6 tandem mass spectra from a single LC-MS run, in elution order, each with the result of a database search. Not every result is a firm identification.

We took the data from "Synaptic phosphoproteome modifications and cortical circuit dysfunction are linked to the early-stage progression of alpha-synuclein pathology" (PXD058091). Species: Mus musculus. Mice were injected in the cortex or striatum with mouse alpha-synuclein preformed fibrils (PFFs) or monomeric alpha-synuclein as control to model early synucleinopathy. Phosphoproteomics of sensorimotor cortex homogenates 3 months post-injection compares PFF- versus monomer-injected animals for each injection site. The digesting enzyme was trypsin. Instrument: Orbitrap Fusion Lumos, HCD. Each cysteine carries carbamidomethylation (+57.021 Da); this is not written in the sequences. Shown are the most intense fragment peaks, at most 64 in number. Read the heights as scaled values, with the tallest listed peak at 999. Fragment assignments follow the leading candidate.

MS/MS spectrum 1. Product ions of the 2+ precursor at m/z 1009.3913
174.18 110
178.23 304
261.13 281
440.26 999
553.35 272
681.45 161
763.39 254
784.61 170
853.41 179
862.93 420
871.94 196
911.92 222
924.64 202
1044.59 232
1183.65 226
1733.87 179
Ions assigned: {"y4": 440.26, "y5 +I": 553.35, "y6 +K": 681.45, "y9 +PEH": 1044.59}
Candidate sequences:
* AQS(+79.97)GTDS(+79.97)S(+79.97)PEHKIPAPR, 0.30
* AQS(+79.97)GT(+79.97)DSS(+79.97)PEHKIPAPR, 0.25
* AQSGT(+79.97)DS(+79.97)S(+79.97)PEHKIPAPR, 0.20
* AQS(+79.97)GT(+79.97)DS(+79.97)SPEHKIPAPR, 0.05
Localization is not certain.
Protein match: Serine/arginine repetitive matrix protein 2 (Srrm2, Q8BTI8)

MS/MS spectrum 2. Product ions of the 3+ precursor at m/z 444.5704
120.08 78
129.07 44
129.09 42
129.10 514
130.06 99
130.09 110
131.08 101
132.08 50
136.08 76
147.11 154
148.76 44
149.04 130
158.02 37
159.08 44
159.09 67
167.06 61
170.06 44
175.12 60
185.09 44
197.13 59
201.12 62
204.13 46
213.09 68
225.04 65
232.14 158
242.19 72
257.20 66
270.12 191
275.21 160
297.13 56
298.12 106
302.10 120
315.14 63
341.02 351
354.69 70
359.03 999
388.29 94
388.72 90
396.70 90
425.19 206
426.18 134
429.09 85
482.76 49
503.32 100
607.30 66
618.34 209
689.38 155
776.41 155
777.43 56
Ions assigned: {"y1 +K": 147.11, "y2 +K": 275.21, "y3 +L": 388.29, "y4 +D": 503.32, "y5 +D": 618.34, "y6 +A": 689.38, "y7 +S": 776.41, "y7^2": 388.72, "b2 +QW": 315.14, "y1-H2O": 129.10, "y1-NH3": 130.09, "y2-H2O": 257.20, "b2-NH3": 298.12, "b3-H2O": 425.19, "int ADD": 302.10, "W immonium": 159.09}
Candidate sequences:
* QWQLSADDLKK, 0.99
Intensity explained: 39% | Protein match: 2',3'-cyclic-nucleotide 3'-phosphodiesterase (Cnp, P16330)

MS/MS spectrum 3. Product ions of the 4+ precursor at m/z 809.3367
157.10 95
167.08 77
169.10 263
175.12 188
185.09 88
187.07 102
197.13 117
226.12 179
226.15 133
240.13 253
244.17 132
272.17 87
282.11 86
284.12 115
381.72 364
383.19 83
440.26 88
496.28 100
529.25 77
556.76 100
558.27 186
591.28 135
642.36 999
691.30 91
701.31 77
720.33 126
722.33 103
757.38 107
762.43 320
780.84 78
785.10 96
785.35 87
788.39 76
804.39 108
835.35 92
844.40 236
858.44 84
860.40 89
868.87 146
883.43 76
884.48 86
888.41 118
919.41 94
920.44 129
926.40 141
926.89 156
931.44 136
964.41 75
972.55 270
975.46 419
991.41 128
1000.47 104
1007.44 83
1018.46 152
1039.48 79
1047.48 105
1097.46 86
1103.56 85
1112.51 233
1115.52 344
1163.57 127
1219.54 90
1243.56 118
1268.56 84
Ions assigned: {"y1 +R": 175.12, "y5": 642.36, "y6 +D": 757.38, "y7 +M": 888.41, "y8 +S": 975.46, "y9 +H": 1112.51, "y9^2": 556.76, "y10 +M": 1243.56, "y15^2": 868.87, "y16^2 +N(+0.98)": 926.40, "b2 +VG": 157.10, "b5 +DKE": 529.25, "b4-NH3": 383.19}
Candidate sequences:
* VGDKEKAS(+79.97)ETEEN(+0.98)GSDSFMHSMDPQLER, 0.90
Intensity explained: 30% | Protein match: Dynamin-1 (Dnm1, P39053)

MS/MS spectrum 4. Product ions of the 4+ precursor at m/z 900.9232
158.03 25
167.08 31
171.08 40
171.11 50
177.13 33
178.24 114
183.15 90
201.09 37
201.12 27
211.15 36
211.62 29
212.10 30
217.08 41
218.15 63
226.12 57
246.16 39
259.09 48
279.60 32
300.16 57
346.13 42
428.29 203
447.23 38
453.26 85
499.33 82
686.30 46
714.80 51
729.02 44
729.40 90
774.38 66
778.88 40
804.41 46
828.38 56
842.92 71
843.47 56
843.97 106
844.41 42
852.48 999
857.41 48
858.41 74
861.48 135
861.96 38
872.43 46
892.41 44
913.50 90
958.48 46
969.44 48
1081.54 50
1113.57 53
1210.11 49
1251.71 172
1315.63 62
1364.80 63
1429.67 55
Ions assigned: {"y2 +AK": 218.15, "y4 +PL": 428.29, "y5 +A": 499.33, "y7 +TE": 729.40, "y11": 1113.57, "b2 +VA": 171.11, "b3 +E": 300.16, "b7": 774.38, "y2-NH3": 201.12, "y15-H3PO4^2": 778.88, "b8-H2O": 857.41, "b8-NH3": 858.41}
Candidate sequences:
* VAEFNNVTPLSEEEVTSVKDMS(+79.97)PSAETEAPLAK at M+1, 0.70
* VAEFNNVT(+79.97)PLSEEEVTSVKDMSPSAETEAPLAK at M+1, 0.05
* other, 0.25
Localization is not certain.

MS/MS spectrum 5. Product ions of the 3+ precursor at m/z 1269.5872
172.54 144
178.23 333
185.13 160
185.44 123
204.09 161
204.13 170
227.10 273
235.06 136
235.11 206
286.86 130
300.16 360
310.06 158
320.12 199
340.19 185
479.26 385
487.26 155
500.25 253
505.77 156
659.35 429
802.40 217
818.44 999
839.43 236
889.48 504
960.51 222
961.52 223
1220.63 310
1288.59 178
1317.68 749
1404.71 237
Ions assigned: {"y2 +GK": 204.13, "y4 +FQ": 479.26, "y7 +PEL": 818.44, "y8 +A": 889.48, "y9 +A": 960.51, "y11 +PY": 1220.63, "y12 +P": 1317.68, "y12^2": 659.35, "y13 +S": 1404.71, "y23^2": 1288.59, "b2 +IA": 185.13, "b3 +D": 300.16, "int PE": 227.10, "int FS": 235.11, "int DFG": 320.12, "int PEL": 340.19, "int PELF": 487.26, "int PPYAA": 500.25}
Candidate sequences:
* IADFGFSNEFTVGNKLDT(+79.97)FCGSPPYAAPELFQGK at M+2, 0.40
* IADFGFSNEFTVGNKLDTFCGS(+79.97)PPYAAPELFQGK at M+2, 0.30
* IADFGFS(+79.97)NEFTVGNKLDTFCGSPPYAAPELFQGK at M+2, 0.10
* IADFGFSNEFT(+79.97)VGNKLDTFCGSPPYAAPELFQGK at M+2, 0.10
* other, 0.10
Localization is not certain.
Protein match: Serine/threonine-protein kinase MARK1 (Mark1, Q8VHJ5)

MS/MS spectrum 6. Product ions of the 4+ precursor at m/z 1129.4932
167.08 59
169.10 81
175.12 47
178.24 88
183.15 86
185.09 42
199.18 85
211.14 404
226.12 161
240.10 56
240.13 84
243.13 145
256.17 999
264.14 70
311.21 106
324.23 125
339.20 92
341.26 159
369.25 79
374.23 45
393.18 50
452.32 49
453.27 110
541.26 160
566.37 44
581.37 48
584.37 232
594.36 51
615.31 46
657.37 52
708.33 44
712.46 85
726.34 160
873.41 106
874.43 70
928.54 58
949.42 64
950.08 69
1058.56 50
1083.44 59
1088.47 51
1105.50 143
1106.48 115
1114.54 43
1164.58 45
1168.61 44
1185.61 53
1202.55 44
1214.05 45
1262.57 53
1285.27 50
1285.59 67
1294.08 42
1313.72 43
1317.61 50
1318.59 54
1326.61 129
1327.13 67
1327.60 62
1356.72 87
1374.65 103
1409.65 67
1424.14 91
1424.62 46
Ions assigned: {"y3 +LEL": 374.23, "y5 +PL": 584.37, "y6 +K": 712.46, "y8 +SE": 928.54, "y11^2 +KQE": 657.37, "b3 +AAL": 256.17, "b4 +I": 369.25, "b7 +PAG": 594.36, "y2-H2O": 243.13, "y10-NH3": 1168.61, "y25-NH3^2": 1424.14, "a4": 341.26, "a7": 566.37, "int PAG": 226.12, "int LIP": 324.23, "int IPAG": 339.20, "int KPLL": 452.32, "int PLLE": 453.27}
Candidate sequences:
* AALIPAGLS(+79.97)DGQFYS(+79.97)PPESEAGS(+79.97)EEEAEEKQESEKPLLEL, 0.15
* AALIPAGLS(+79.97)DGQFYS(+79.97)PPES(+79.97)EAGSEEEAEEKQESEKPLLEL, 0.10
* AALIPAGLSDGQFYS(+79.97)PPES(+79.97)EAGS(+79.97)EEEAEEKQESEKPLLEL, 0.10
* AALIPAGLS(+79.97)DGQFY(+79.97)S(+79.97)PPESEAGSEEEAEEKQESEKPLLEL, 0.05
* other, 0.60
Localization is not certain.